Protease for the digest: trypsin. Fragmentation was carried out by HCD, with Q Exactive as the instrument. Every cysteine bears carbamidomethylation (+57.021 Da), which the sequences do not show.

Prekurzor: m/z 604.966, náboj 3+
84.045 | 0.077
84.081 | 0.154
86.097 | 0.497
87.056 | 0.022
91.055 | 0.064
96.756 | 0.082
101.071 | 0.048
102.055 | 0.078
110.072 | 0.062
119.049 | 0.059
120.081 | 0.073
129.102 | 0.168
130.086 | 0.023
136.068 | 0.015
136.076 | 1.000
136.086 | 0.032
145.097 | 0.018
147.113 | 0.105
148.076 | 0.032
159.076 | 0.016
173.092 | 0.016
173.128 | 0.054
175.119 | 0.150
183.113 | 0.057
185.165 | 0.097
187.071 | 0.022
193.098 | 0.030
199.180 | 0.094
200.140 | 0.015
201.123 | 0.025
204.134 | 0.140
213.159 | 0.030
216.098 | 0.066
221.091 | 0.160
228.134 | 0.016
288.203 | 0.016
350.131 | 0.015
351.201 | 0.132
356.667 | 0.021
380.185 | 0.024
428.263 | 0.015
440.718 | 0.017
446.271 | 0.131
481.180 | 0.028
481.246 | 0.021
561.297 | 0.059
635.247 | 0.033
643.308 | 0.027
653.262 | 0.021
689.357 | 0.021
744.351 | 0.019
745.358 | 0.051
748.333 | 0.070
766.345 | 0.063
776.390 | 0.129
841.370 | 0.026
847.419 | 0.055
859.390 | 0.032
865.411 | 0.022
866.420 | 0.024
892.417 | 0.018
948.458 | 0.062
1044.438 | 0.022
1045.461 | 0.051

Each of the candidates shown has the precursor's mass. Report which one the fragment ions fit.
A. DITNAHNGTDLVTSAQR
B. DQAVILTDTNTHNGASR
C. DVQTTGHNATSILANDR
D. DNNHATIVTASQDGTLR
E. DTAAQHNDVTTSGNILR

Result: D, DNNHATIVTASQDGTLR.

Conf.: near certain, 99%
Labelled peaks:
immonium Q-NH3	84.045
immonium L/I	86.097
immonium N	87.056
immonium Q	101.071
immonium H	110.072
y(1)	175.119
y(2)	288.203
y(7)-NH3++	380.185
y(4)-H2O	428.263
y(4)	446.271
b(4)	481.180
y(5)	561.297
b(6)-H2O	635.247
b(6)	653.262
y(6)	689.357
b(7)-H2O	748.333
b(7)	766.345
y(7)	776.390
y(8)	847.419
b(8)	865.411
b(8) isotope	866.420
Likely co-fragmented peptide: YGENTYEFGK (2+), giving y(1) 147.113, y(2) 204.134, b(2) 221.091, b(3) 350.131, y(3) 351.201, y(5) 643.308, y(6) 744.351